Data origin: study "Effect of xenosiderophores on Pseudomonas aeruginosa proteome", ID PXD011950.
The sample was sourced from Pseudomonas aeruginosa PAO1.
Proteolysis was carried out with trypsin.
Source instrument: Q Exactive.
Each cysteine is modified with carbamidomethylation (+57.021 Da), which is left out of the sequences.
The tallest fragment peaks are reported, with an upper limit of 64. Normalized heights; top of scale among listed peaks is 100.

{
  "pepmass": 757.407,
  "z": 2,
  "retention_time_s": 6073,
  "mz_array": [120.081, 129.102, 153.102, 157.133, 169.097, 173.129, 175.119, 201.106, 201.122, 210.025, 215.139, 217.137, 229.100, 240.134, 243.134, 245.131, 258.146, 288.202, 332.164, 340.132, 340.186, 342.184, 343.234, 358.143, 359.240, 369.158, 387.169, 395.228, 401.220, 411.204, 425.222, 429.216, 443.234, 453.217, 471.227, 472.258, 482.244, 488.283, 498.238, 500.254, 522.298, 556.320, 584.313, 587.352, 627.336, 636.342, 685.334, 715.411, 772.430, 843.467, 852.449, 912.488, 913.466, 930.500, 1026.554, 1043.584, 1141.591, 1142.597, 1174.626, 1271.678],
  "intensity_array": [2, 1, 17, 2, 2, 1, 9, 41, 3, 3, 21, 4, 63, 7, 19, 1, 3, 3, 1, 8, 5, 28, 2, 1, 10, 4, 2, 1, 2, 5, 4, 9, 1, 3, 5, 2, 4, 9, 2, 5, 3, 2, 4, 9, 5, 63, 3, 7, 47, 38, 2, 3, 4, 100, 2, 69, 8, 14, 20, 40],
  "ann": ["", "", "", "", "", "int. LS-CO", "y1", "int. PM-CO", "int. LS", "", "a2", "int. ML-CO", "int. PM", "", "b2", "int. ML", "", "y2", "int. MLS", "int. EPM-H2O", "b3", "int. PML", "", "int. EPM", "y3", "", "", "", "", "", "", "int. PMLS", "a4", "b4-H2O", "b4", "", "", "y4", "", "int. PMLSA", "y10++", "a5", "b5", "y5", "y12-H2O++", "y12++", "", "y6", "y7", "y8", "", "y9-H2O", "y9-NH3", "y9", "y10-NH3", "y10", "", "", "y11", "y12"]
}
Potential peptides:
- IEPMLSAGQVEALR	0.99
Share of listed intensity explained: 88%; Species: Pseudomonas aeruginosa; Order taken from the database: I1-E2